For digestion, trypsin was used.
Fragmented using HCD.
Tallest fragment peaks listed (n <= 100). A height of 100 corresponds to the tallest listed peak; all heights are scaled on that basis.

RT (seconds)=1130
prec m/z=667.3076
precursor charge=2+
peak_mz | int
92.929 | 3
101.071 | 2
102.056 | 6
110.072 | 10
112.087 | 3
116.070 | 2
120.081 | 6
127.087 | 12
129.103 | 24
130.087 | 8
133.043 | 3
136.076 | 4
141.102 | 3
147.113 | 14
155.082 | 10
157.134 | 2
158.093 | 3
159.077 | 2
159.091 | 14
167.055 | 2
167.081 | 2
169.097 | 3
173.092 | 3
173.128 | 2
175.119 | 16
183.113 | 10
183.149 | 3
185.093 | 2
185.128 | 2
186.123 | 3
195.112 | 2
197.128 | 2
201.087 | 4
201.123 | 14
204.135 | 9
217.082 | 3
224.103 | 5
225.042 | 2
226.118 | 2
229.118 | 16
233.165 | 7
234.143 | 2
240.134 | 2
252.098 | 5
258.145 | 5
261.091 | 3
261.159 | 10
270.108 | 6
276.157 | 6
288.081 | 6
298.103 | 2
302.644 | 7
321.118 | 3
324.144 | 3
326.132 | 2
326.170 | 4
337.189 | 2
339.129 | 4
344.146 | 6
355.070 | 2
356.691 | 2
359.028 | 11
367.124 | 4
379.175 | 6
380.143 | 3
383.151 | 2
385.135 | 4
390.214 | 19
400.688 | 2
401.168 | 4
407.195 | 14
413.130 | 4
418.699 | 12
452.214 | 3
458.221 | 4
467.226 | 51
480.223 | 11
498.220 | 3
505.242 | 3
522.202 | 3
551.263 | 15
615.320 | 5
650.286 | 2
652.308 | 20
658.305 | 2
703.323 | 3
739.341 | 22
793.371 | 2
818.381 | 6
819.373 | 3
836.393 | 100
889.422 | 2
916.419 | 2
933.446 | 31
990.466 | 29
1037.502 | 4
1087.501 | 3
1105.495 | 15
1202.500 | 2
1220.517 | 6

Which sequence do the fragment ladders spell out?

With a charge of 2+, the precursor at m/z 667.3076 amounts to 1332.601 Da as a neutral molecule.

y series read C-terminus first; origin at water plus a proton (19.018):
y1 175.119: +156.101 = R
y3 379.175: +204.056 = possibly G + M(+15.99)
y4 480.223: +101.048 = T
y5 551.263: +71.040 = A
y6 652.308: +101.045 = T
y7 739.341: +87.033 = S
y8 836.393: +97.052 = P
y9 933.446: +97.053 = P
y10 990.466: +57.020 = G
y11 1105.495: +115.029 = D
y12 1220.517: +115.022 = D
Between the last y ion and the whole peptide (MH+): 113.09 = L/I

b series | from N-terminus | start H+ (1.007):
b2 229.118: +228.111 = possibly D + L/I, or E + V, or M + P
b3 344.146: +115.028 = D
b4 401.168: +57.022 = G
b5 498.220: +97.052 = P

Reading, N- to C-terminus: LDDGPPSTAT<gap 204.056>R (unresolved stretches are given as masses). Leu and Ile weigh the same, so both are written L.

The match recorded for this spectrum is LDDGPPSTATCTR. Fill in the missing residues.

- CT: calculated 204.057, observed 204.056
Its calculated mass is 1332.598 Da, and the precursor gives 1332.601.

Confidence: high, 99%
Fragment assignments: y1 at 175.119, y3 at 379.175, y4 at 480.223, y5 at 551.263, y6 at 652.308, y7 at 739.341, y8 at 836.393, y8++ at 418.699, y9 at 933.446, y9++ at 467.226, y10 at 990.466, y11 at 1105.495, y12 at 1220.517, b2 at 229.118, b3 at 344.146, b4 at 401.168, b5 at 498.220, y1-NH3 at 158.093, y8-H2O at 818.381, y8-NH3 at 819.373, y9-NH3 at 916.419, y9-H2O++ at 458.221, y12-H2O at 1202.500, b3-H2O at 326.132, a2 at 201.123, precursor-H2O++ at 658.305, int. GP-CO at 127.087, int. GP at 155.082, int. PS-H2O at 167.081, int. TA at 173.092, int. PS at 185.093, int. PP at 195.112, int. DGP at 270.108, int. DDG at 288.081, int. DDGP at 385.135, imm(R-NH3) at 112.087